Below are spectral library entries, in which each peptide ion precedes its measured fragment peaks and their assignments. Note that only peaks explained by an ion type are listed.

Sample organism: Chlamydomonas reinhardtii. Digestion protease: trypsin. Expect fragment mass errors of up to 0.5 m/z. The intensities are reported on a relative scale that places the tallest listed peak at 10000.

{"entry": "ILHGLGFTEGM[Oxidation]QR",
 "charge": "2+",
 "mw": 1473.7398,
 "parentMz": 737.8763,
 "ions": [[346.27, 251, "b3-18"], [364.25, 1077, "b3"], [421.29, 604, "b4"], [506.33, 387, "a5"], [507.27, 765, "y4"], [534.33, 1323, "b5"], [535.33, 459, "b5 isotope"], [563.42, 298, "a6"], [591.38, 591, "b6"], [624.98, 10000, "y11^2+"], [636.26, 487, "y5"], [681.23, 810, "y12^2+"], [710.51, 327, "a7"], [719.40, 963, "y6-18"], [720.42, 1232, "b7-18"], [721.28, 294, "b7-18 isotope"], [729.06, 1652, "prec-18^2+"], [821.59, 269, "b8-18"], [884.47, 796, "y7"], [885.58, 291, "y7 isotope"], [941.47, 2793, "y8"], [942.47, 1093, "y8 isotope"], [968.57, 349, "b9"], [1054.61, 701, "y9"], [1055.52, 328, "y9 isotope"], [1111.58, 2844, "y10"], [1112.57, 1299, "y10 isotope"], [1248.68, 254, "y11"]]}
P(correct): 99%

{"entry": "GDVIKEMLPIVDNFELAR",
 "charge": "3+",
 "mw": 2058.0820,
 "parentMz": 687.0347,
 "ions": [[359.25, 742, "y3"], [482.39, 1735, "y8^2+"], [488.35, 1853, "y4"], [492.45, 2297, "b9^2+"], [548.99, 1578, "b10^2+"], [587.49, 10000, "y10^2+"], [598.54, 2319, "b11^2+"], [635.36, 1270, "y5"], [636.23, 616, "y5 isotope"], [643.94, 716, "y11^2+"], [656.03, 1059, "b12^2+"], [749.47, 1189, "y6"], [756.47, 479, "b7-17"], [773.47, 1190, "b7"], [786.44, 1385, "b14^2+"], [847.46, 897, "y7-17"], [851.20, 1160, "b15^2+"], [864.48, 3237, "y7"], [865.46, 1371, "y7 isotope"], [886.57, 6074, "b8"], [887.51, 2401, "b8 isotope"], [894.73, 475, "y15^2+"], [943.28, 1195, "b17^2+"], [946.49, 728, "y8-17"], [963.57, 1953, "y8"], [964.51, 785, "y8 isotope"], [1096.66, 1617, "b10"], [1097.69, 933, "b10 isotope"]]}
P(correct): 99%

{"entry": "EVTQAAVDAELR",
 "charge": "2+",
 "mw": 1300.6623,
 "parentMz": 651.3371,
 "ions": [[417.24, 3383, "y3"], [440.23, 3018, "b4-18"], [488.26, 4341, "y4"], [511.23, 4922, "b5-18"], [529.37, 3198, "b5"], [537.46, 7979, "y10^2+"], [582.29, 7376, "b6-18"], [586.41, 4437, "y5-17"], [600.39, 6588, "b6"], [603.34, 10000, "y5"], [604.38, 4223, "y5 isotope"], [699.42, 3603, "b7"], [702.43, 7994, "y6"], [703.41, 2935, "y6 isotope"], [773.46, 9689, "y7"], [774.43, 4256, "y7 isotope"], [844.60, 4948, "y8"], [885.56, 6395, "b9"], [886.54, 3699, "b9 isotope"]]}
P(correct): 99%